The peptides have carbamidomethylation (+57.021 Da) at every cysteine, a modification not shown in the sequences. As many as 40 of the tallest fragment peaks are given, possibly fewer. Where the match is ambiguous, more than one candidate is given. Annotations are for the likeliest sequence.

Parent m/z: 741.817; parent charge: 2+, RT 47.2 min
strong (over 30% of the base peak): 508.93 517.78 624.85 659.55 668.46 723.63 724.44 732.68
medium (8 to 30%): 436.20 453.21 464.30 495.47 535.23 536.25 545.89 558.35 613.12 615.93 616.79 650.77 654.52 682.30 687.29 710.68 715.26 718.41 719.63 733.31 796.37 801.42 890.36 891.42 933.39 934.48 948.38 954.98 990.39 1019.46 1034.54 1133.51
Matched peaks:
y6: 687.29
y7 +N: 801.42
y8 +F: 948.38
y9 +A: 1019.46
b4: 464.30
b5 +A: 535.23
b6 +F: 682.30
b7 +N: 796.37
b8 +H: 933.39
b9 +T: 1034.54
b9^2: 517.78
b10 +V: 1133.51
b11^2 +D: 624.85
b12^2 +S: 668.46
a4: 436.20
p-H2O^2: 732.68
b5 isotope: 536.25
Best candidate: [-17.0265]-QSQHAFNHTVDSE
Match confidence: 0.99
Elemental formula: C62H87N19O24
Theoretical neutral mass: 1481.6171 Da
Explained intensity: 47%
Backbone bonds with an ion: 9 of 12
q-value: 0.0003

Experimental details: Species: Canis lupus familiaris. The study asks how the exocyst subunit Exoc5, needed for ciliogenesis, affects the number and protein content of extracellular vesicles released by kidney tubule (MDCK) cells. Vesicles from control, Exoc5 knockdown and EXOC5 overexpressing MDCK cells, each in triplicate, were analysed by shotgun proteomics. Sample details: strain: MDCK; material: extracellular vesicles from conditioned medium; medium: MEM with 5% exosome-depleted FBS; extract: ultracentrifugation pellet, tryptic digest. The digesting enzyme was trypsin. Acquisition was done on LTQ Orbitrap Elite. Fragment masses are of low resolution, good to about 0.5 m/z.